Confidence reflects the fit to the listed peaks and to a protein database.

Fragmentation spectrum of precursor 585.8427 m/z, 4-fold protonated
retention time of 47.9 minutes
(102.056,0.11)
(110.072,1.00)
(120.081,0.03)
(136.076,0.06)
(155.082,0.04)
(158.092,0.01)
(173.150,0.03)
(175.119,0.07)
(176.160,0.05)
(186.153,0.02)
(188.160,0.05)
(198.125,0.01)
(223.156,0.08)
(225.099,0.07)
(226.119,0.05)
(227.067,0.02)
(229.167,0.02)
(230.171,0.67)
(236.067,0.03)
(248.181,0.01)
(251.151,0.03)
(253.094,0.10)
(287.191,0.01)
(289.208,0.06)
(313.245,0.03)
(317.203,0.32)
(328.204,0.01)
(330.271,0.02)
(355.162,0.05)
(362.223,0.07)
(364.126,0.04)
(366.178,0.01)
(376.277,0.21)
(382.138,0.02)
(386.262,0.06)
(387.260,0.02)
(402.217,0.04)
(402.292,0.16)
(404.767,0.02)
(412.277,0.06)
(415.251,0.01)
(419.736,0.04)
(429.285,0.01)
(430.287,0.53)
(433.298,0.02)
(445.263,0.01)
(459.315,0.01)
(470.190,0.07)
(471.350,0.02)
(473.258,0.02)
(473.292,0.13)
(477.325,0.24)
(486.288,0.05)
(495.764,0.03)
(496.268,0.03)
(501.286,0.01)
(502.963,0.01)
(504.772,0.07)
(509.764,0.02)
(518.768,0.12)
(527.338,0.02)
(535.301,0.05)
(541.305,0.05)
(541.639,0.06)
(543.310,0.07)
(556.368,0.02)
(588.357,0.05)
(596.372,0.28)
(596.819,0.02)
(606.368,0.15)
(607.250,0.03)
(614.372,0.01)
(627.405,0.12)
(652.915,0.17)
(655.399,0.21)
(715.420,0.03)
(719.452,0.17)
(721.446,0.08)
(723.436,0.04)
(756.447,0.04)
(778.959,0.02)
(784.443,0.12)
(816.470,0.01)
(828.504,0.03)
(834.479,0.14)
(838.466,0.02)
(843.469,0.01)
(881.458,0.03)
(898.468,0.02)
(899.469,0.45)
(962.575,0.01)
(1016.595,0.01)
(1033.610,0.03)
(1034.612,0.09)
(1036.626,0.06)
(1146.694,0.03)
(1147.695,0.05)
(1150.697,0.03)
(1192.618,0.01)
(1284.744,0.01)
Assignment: [TMT6plex]-SLPGAEDHIK[TMT6plex]DLETK[TMT6plex] (99%)
Modified residues: a TMT 6/10/11-plex tag on the N-terminus, a TMT 6/10/11-plex tag on K10 and a TMT 6/10/11-plex tag on K15
Molecular formula: C95[13C]12H177N22[15N]3O32
Precursor error: +4.8 ppm
Share of listed intensity explained: 80%
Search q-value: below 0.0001
Taxon: Mus musculus
Order not fixed by the main ion series: G4-A5
Peak identities:
| m/z | ion |
|---|---|
| 102.056 | imm. E |
| 110.072 | imm. H |
| 155.082 | int PG |
| 223.156 | int HI-CO |
| 225.099 | int DH-CO |
| 226.119 | int PGA |
| 230.171 | cleaved tag |
| 251.151 | int HI |
| 253.094 | int DH |
| 289.208 | a1 |
| 317.203 | b1 |
| 355.162 | int PGAE |
| 364.126 | int EDH-H2O |
| 366.178 | int DHI |
| 376.277 | y1 |
| 382.138 | int EDH |
| 402.292 | a2 |
| 412.277 | b2-H2O |
| 430.287 | b2 |
| 459.315 | y2-H2O |
| 470.190 | int PGAED |
| 471.350 | int IK[TMT6plex] |
| 473.292 | int K[TMT6plex]D |
| 477.325 | y2 |
| 502.963 | b10+++ |
| 509.764 | b8-H2O++ |
| 518.768 | b8++ |
| 527.338 | b3 |
| 541.305 | b11+++ |
| 541.639 | b11+++ M+1 |
| 588.357 | y3-H2O |
| 596.372 | y6++ |
| 606.368 | y3 |
| 607.250 | int PGAEDH |
| 627.405 | a5 |
| 652.915 | y7++ |
| 655.399 | b5 |
| 715.420 | int K[TMT6plex]DLE |
| 719.452 | y4 |
| 721.446 | y8++ |
| 723.436 | int DHIK[TMT6plex] |
| 756.447 | a6 |
| 778.959 | y9++ |
| 784.443 | b6 |
| 816.470 | y5-H2O |
| 834.479 | y5 |
| 881.458 | b7-H2O |
| 899.469 | b7 |

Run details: Taxon: Mus musculus. Conditions of this sample: material: skeletal muscle. Digestion was done with trypsin. Tandem mass spectra were obtained on Q Exactive HF.